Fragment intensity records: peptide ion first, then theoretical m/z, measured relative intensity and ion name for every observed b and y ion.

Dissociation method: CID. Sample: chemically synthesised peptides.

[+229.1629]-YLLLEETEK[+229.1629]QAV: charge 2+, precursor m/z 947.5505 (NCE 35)
1577.919 3 b9
1501.867 13 y11
1388.783 19 y10
1275.699 30 y9
1220.661 10 b8
1162.615 29 y8
1091.619 8 b7
1033.573 22 y7
990.571 16 b6
904.530 19 y6
889.011 100 b11++
861.528 24 b5
853.492 97 b10++
803.482 8 y5
789.463 48 b9++
732.486 24 b4
674.440 19 y4
619.402 35 b3
506.318 24 b2
393.234 15 b1

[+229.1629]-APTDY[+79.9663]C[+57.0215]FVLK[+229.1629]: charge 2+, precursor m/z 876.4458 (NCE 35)
1451.684 72 y9
1376.616 25 b9
1354.632 14 y8
1263.532 27 b8
1253.584 10 y7
1164.463 9 b7
1138.557 72 y6
1017.395 4 b6
895.527 9 y5
857.364 4 b5
735.497 11 y4
726.346 29 y9++
677.819 3 y8++
614.335 100 b4
588.428 15 y3
499.308 7 b3
489.360 53 y2
398.260 2 b2
376.276 51 y1
301.207 60 b1

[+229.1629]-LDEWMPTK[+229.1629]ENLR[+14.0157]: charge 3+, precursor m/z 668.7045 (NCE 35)
1231.703 2 y8
1102.544 5 b7
1100.662 24 y7
1003.610 3 y6
908.489 40 b11++
904.444 41 b5
902.562 5 y5
851.947 49 b10++
831.430 36 y11++
794.926 36 b9++
773.403 100 b4
730.405 23 b8++
709.395 50 y9++
616.355 22 y8++
587.324 39 b3
550.835 61 y7++
545.304 7 y4
502.309 2 y6++
458.281 63 b2
451.785 5 y5++
416.262 16 y3
343.254 13 b1
302.219 7 y2
189.135 2 y1

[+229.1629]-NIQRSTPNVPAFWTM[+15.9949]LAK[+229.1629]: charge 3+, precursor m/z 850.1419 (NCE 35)
1309.718 25 y9
1239.701 50 b9
1212.665 12 y8
1087.075 12 b17++
1051.556 38 b16++
1046.564 12 y16++
994.559 38 y6
929.537 25 b6
921.497 62 b14++
870.973 50 b13++
810.445 75 y12++
808.480 50 y5
777.933 100 b12++
761.918 12 y11++
707.432 25 y4
704.399 62 b11++
668.880 25 b10++
655.362 25 y9++
620.354 62 b9++
606.836 62 y8++
585.356 12 b3
570.820 62 b8++
560.397 50 y3
447.313 38 y2
376.276 62 y1

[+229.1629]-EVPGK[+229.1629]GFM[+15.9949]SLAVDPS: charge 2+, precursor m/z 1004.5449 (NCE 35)
1550.809 2 y13
952.024 1 b14++
903.497 100 b13++
845.984 16 b12++
796.450 10 b11++
760.931 5 b10++
704.389 1 b9++
458.281 3 b2
359.213 2 b1

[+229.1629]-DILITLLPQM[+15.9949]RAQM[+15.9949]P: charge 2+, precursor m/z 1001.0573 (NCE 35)
1430.749 20 y12
1317.665 40 y11
1216.618 10 y10
1103.534 40 y9
1011.665 90 b7
990.450 40 y8
943.526 100 b14++
898.581 80 b6
870.008 40 b13++
785.497 50 b5
684.449 60 b4
571.365 50 b3
458.281 20 b2
345.197 20 b1

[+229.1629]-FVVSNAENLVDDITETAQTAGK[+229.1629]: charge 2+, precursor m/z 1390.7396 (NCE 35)
1977.001 9 b16
1933.992 18 y16
1875.954 23 b15
1804.949 40 y15
1746.911 11 b14
1690.906 27 y14
1645.864 33 b13
1577.822 64 y13
1532.779 91 b12
1478.754 96 y12
1417.752 72 b11
1363.727 100 y11
1302.725 77 b10
1248.700 100 y10
1203.657 95 b9
1202.624 4 y21++
1153.090 2 y20++
1135.616 82 y9
1103.555 1 y19++
1090.573 78 b8
1034.568 37 y8
1003.018 1 y17++
976.530 62 b7
905.525 64 y7
902.978 1 y15++
847.488 48 b6
845.957 3 y14++
804.478 36 y6
776.450 44 b5
733.441 23 y5
662.407 24 b4
605.382 34 y4
575.375 52 b3
504.334 21 y3
476.307 36 b2
433.297 20 y2

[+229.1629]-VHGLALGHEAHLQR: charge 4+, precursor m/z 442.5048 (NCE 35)
877.546 3 b7
820.524 2 b6
753.400 9 y6
707.440 6 b5
676.375 4 b11++
651.357 23 y12++
636.403 5 b4
624.358 16 y5
622.847 11 y11++
607.846 12 b10++
572.327 17 b9++
566.305 100 y10++
553.320 15 y4
531.633 32 b13+++
530.786 30 y9++
523.319 24 b3
507.806 14 b8++
488.947 3 b12+++
480.260 4 y13+++
474.244 62 y8++
466.298 18 b2
451.253 6 b11+++
445.733 5 y7++
434.574 14 y12+++
416.262 17 y3
415.567 5 y11+++
410.766 9 b6++
405.566 15 b10+++
381.887 22 b9+++
377.872 12 y10+++
377.204 6 y6++
354.224 63 b5++
338.873 8 b8+++
329.239 14 b1
318.705 37 b4++
316.498 2 y8+++
312.682 19 y5++
303.178 6 y2
297.491 2 y7+++
277.164 9 y4++
262.163 24 b3++
233.652 19 b2++
208.634 2 y3++
175.119 4 y1

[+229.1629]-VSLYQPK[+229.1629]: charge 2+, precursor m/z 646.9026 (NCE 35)
964.567 43 y6
917.529 5 b6
877.534 16 y5
820.477 59 b5
764.450 32 y4
692.418 23 b4
601.387 10 y3
529.355 29 b3
473.328 100 y2
416.271 16 b2
376.276 32 y1
329.239 20 b1

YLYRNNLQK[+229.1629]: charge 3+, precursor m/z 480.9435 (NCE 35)
937.489 4 b7
824.405 6 b6
639.380 10 y8++
617.418 2 y3
596.319 2 b4
582.838 100 y7++
533.277 9 b8++
504.334 60 y2
501.306 9 y6++
469.248 55 b7++
440.218 2 b3
423.256 2 y5++
412.706 9 b6++
376.276 35 y1
366.234 3 y4++
309.213 7 y3++
277.155 17 b2
252.671 4 y2++

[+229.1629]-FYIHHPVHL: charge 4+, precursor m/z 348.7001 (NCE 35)
790.445 9 b4
653.386 3 b3
602.341 7 y5
562.316 31 b7++
540.302 41 b2
512.782 1 b6++
508.277 3 y8++
465.282 22 y4
464.256 37 b5++
426.746 44 y7++
420.900 61 b8+++
395.726 5 b4++
377.239 30 b1
370.204 100 y6++
368.229 4 y3
339.187 6 y8+++
309.839 27 b5+++
301.674 7 y5++
284.833 6 y7+++
269.161 6 y2
247.138 3 y6+++
233.145 66 y4++
132.102 6 y1

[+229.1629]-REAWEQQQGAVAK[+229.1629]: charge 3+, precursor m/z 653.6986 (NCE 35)
1157.590 10 b7
1058.616 10 y8
1029.531 15 b6
930.557 5 y7
901.473 52 b5
802.498 22 y6
792.410 20 b12++
772.430 8 b4
756.891 45 b11++
707.357 73 b10++
674.440 83 y5
671.839 73 b9++
643.328 67 b8++
617.418 32 y4
586.351 5 b3
579.299 60 b7++
546.381 65 y3
515.314 62 b2
451.240 45 b5++
447.313 100 y2
386.719 5 b4++
386.271 10 b1
376.276 43 y1
258.161 2 b2++